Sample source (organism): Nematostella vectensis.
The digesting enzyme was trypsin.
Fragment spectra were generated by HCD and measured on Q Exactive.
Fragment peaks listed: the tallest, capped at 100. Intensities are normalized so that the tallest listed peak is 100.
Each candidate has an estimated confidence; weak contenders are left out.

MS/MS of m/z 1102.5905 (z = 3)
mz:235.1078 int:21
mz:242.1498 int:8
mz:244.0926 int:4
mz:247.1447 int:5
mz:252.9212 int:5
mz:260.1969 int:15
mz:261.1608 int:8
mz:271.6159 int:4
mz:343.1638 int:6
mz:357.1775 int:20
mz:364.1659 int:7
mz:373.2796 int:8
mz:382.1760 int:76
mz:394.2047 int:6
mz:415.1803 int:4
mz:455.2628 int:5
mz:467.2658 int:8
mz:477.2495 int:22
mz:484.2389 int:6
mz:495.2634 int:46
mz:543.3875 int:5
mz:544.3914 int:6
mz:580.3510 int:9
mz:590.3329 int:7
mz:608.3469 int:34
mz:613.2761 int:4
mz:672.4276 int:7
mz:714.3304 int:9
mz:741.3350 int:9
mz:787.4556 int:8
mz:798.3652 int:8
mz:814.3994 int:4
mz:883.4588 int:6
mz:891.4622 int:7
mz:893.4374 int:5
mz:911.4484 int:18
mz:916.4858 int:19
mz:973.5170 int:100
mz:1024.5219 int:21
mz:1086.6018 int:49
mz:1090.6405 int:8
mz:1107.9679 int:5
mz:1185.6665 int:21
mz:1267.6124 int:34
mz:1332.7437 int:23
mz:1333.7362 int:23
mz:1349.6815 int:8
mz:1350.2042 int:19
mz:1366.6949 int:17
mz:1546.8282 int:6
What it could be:
1) SFFLLPGESLEQGIIQDVFVLGEDEGLILK: confident
Molecular formula: C154H241N33O47
Monoisotopic mass: 3304.7483 Da
Precursor error: +0.4 ppm
Intensity explained: 74%
Bonds covered: 16 of 29
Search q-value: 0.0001
From protein: Major vault protein (NEMVEDRAFT_v1g190506, A7SJL4)
Stretches of unproven order: S1-F2, P6-E8, S9-Q16, D17-V18, G26-L27, L29-K30
Peak labels:
m/z 260.1969: y2
m/z 373.2796: y3
m/z 543.3875: y5
m/z 672.4276: y6
m/z 787.4556: y7
m/z 916.4858: y8
m/z 973.5170: y9
m/z 1086.6018: y10
m/z 1185.6665: y11
m/z 1332.7437: y12
m/z 1546.8282: y14
m/z 235.1078: b2
m/z 382.1760: b3
m/z 495.2634: b4
m/z 608.3469: b5
m/z 891.4622: b8
m/z 364.1659: b3-H2O
m/z 477.2495: b4-H2O
m/z 590.3329: b5-H2O
m/z 467.2658: a4
m/z 580.3510: a5
m/z 242.1498: int IQ
m/z 244.0926: int QD
m/z 247.1447: int VF
m/z 261.1608: int FL
m/z 343.1638: int QDV
m/z 357.1775: int IQD
m/z 415.1803: int LGED
m/z 484.2389: int PGESL
m/z 1333.7362: y12+i